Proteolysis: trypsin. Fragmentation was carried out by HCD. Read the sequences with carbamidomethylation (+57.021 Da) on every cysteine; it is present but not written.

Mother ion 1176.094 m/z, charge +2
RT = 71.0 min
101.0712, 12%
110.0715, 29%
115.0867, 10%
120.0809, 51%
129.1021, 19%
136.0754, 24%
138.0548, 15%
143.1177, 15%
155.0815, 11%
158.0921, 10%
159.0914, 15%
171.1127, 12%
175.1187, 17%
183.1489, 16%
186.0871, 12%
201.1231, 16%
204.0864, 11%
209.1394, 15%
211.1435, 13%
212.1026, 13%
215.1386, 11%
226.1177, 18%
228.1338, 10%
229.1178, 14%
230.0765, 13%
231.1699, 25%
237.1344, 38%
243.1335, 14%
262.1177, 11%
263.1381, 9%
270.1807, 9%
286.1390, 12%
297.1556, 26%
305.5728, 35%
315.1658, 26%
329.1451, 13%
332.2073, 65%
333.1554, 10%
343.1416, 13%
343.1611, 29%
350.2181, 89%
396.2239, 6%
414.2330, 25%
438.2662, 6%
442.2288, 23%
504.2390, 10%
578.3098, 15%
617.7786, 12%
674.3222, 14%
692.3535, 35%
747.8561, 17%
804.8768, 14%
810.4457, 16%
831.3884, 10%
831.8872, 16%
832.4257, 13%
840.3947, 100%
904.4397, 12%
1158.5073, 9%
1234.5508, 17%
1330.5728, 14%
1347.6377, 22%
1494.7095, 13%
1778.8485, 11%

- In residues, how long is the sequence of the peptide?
  It has 22 residues.

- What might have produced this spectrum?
  HVIPMNPNTDDLFNAVGDGIVL (0.99)

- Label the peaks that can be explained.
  {"imm H": 110.0715, "imm F": 120.0809, "AV-CO internal": 143.1177, "NA-CO internal": 158.0921, "AV internal": 171.1127, "IP-CO internal": 183.1489, "NA internal": 186.0871, "DL-CO internal": 201.1231, "a(2)": 209.1394, "IP internal": 211.1435, "NP internal": 212.1026, "AVG internal": 228.1338, "DL internal": 229.1178, "GDG internal": 230.0765, "y(2)": 231.1699, "b(2)": 237.1344, "FN internal": 262.1177, "GIV internal": 270.1807, "DGI internal": 286.1390, "VGDG internal": 329.1451, "b(3)-H2O": 332.2073, "FNA internal": 333.1554, "PMN internal": 343.1416, "AVGD internal": 343.1611, "b(3)": 350.2181, "b(5)": 578.3098, "b(11)^2": 617.7786, "b(12)^2": 674.3222, "b(6)": 692.3535, "b(13)^2": 747.8561, "b(14)^2": 804.8768, "b(15)-H2O^2": 831.3884, "b(15)-NH3^2": 831.8872, "b(15)^2": 840.3947, "b(11)": 1234.5508, "b(12)": 1347.6377, "b(13)": 1494.7095, "b(16)": 1778.8485}

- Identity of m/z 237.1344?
  Peak m/z 237.1344 -> b(2): the first 2 residues (HV), charge 1+.

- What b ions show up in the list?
  b2, b3, b5, b6, b11, b12, b13, b14, b15 and b16.

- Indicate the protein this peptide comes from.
  Plastin-2 (Lcp1, Q61233), residues 142 to 163.

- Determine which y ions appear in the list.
  y2.